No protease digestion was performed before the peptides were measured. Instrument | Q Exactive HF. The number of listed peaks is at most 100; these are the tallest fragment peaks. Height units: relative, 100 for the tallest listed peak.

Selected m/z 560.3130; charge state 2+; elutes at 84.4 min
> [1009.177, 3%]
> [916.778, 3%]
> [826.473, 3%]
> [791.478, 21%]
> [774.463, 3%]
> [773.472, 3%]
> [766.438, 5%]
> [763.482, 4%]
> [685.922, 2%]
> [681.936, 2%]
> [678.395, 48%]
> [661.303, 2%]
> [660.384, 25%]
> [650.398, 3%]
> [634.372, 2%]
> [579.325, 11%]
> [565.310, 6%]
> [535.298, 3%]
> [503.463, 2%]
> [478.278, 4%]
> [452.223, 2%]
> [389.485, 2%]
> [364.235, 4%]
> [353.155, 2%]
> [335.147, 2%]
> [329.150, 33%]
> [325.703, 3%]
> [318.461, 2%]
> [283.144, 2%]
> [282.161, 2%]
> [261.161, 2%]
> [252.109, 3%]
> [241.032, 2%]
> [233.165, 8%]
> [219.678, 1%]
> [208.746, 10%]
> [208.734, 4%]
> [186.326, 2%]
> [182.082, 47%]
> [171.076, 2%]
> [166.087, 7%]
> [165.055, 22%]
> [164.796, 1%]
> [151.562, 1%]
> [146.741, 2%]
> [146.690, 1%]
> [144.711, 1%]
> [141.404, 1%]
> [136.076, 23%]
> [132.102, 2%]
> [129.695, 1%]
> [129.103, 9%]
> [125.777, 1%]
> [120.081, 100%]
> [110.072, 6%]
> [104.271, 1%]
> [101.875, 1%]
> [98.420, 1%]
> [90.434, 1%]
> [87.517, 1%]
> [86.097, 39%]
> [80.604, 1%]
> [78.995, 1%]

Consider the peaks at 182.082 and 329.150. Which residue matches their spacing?
The residue matching the gap of 147.068 is phenylalanine (F), residue mass 147.068.

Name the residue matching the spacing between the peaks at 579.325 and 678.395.
The spacing comes out at 99.070. That corresponds to valine (V), residue mass 99.068.

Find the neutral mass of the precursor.
By the relation M = (m/z − 1.00728) × 2, M is 1118.611 Da.

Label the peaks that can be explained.
86.10	immonium L/I
110.07	immonium H
120.08	immonium F
136.08	immonium Y
182.08	y1
233.17	int(IF-CO)
252.11	int(HN)
261.16	int(IF)
329.15	y2
335.15	int(HNT-H2O)
353.16	int(HNT)
364.24	b3
452.22	int(HNTV)
478.28	b4
579.33	b5
650.40	a6
660.38	b6-H2O
678.40	b6
763.48	a7
773.47	b7-H2O
791.48	b7

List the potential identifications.
1. LLHNTVIFY, 99%

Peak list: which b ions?
b3, b4, b5, b6 and b7.

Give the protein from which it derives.
Zinc finger MYND domain-containing protein 11 (ZMYND11, Q15326), residues 223 to 231.